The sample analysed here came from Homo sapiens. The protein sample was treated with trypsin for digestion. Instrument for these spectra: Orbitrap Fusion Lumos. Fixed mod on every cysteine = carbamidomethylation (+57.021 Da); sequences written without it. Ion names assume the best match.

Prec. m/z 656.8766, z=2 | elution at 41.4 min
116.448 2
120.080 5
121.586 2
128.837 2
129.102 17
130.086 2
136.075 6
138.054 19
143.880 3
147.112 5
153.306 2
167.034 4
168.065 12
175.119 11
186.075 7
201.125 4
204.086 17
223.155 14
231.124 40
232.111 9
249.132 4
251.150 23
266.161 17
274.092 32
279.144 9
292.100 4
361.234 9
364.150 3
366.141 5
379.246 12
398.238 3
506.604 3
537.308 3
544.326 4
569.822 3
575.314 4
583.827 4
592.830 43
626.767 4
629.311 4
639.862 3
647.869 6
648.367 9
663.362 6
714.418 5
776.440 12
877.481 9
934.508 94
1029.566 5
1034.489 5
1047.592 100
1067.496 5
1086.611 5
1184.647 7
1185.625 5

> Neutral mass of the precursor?
Take the m/z, subtract 1.00728, multiply what remains by 2, and you get 1311.739 Da.

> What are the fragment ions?
120.080 immonium F | 175.119 y1 | 223.155 internal HL-CO | 249.132 b2-NH3 | 251.150 internal HL | 266.161 b2 | 361.234 b3-H2O | 379.246 b3 | 537.308 b5 | 569.822 b11 2+ | 583.827 y11-H2O 2+ | 592.830 y11 2+ | 647.869 parent-H2O 2+ | 648.367 parent-NH3 2+ | 663.362 y6 | 776.440 y7 | 877.481 y8 | 934.508 y9 | 1047.592 y10 | 1184.647 y11

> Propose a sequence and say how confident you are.
KHLGTLNFGGIR - 99%

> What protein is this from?
V-type proton ATPase 116 kDa subunit a 1 (ATP6V0A1, Q93050), residues 666 to 677.

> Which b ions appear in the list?
b2, b3, b5 and b11.